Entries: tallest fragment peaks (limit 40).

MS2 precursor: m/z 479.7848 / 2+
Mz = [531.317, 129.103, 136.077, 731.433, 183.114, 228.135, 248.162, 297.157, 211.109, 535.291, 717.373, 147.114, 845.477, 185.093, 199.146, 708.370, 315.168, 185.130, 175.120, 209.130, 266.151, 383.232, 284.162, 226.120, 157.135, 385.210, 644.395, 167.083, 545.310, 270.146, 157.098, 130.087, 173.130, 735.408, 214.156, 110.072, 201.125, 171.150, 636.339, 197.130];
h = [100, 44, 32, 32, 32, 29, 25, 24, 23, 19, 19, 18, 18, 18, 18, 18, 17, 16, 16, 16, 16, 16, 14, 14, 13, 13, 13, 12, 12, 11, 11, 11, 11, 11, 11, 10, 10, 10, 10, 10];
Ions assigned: 129.103 is y1-H2O, 130.087 is y1-NH3, 147.114 is y1, 157.098 is int(PS-CO), 167.083 is int(PS-H2O), 173.130 is int(SL-CO), 183.114 is int(SL-H2O), 185.093 is int(PS), 201.125 is int(SL), 211.109 is b2-NH3, 228.135 is b2, 248.162 is y2, 266.151 is int(PSV-H2O), 284.162 is int(PSV), 297.157 is b3-H2O, 315.168 is b3, 385.210 is int(SLPS), 531.317 is y5, 644.395 is y6, 731.433 is y7, 845.477 is y8
Ranked matches: {"LNSLPSVTK": "99%"}
PTMs: none
Formula: C42H75N11O14
Monoisotopic mass: 957.5495 Da
Bonds covered: 6 of 8
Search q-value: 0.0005
From protein: Uncharacterized protein (CAALFM_C202310WA, A0A1D8PGJ9)
Precursor neutral mass: 957.555 Da

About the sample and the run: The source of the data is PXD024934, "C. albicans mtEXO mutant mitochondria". Taxon: Candida albicans. Sample details: material: isolated mitochondria; extract: FASP trypsin digest. Digestion protease: trypsin. Tandem mass spectra were obtained on LTQ Orbitrap Elite by means of HCD fragmentation.